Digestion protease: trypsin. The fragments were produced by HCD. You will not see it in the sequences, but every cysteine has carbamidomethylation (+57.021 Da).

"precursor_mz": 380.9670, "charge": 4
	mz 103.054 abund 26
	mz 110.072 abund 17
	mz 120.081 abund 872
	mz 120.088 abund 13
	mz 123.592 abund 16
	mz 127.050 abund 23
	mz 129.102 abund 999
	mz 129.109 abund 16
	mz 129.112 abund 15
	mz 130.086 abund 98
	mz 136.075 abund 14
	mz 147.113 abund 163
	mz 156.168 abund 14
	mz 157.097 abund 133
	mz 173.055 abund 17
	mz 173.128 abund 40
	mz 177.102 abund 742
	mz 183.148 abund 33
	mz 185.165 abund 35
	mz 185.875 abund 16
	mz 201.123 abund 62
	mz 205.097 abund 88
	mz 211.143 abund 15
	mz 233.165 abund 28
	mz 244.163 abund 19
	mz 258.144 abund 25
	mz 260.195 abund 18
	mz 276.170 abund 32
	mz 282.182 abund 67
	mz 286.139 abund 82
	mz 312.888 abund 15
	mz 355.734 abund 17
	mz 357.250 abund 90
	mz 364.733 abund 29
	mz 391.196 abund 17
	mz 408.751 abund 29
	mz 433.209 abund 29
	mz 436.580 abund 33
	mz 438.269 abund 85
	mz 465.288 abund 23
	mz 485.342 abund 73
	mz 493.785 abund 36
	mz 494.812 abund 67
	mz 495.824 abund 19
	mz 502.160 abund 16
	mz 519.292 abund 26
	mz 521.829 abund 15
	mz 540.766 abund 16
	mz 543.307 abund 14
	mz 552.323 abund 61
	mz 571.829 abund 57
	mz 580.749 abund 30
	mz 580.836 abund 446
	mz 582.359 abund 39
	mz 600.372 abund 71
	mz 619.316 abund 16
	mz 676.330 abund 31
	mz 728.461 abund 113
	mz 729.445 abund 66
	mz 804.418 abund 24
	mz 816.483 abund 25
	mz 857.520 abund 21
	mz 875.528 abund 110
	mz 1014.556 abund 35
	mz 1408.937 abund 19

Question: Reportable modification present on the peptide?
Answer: No, none to report.

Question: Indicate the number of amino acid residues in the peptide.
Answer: Number of residues: 14.

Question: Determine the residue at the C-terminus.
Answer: Lysine (K).

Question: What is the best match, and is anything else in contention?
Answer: GVGFGDIFKDKPIK - high

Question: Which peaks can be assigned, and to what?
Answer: immonium F (120.08); a2 (129.10); y1-NH3 (130.09); y1 (147.11); b2 (157.10); int GD (173.06); int GF-CO (177.10); int PI-CO (183.15); int GF (205.10); int PI (211.14); y2 (260.20); int FK (276.17); int GDI (286.14); y6-H2O++ (355.73); y3 (357.25); y6++ (364.73); int FKD (391.20); int FGDI (433.21); y11+++ (436.58); y7++ (438.27); y4 (485.34); y8++ (494.81); int FKDK (519.29); y9++ (552.32); y10-H2O++ (571.83); y10++ (580.84); y5-H2O (582.36); y5 (600.37); y6 (728.46); y7-H2O (857.52); y7 (875.53)

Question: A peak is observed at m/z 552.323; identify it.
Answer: m/z 552.323: y9++, the last 9 residues (DIFKDKPIK), charge 2+.

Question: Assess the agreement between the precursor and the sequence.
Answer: -0.6 ppm, based on a calculated m/z of 380.9672.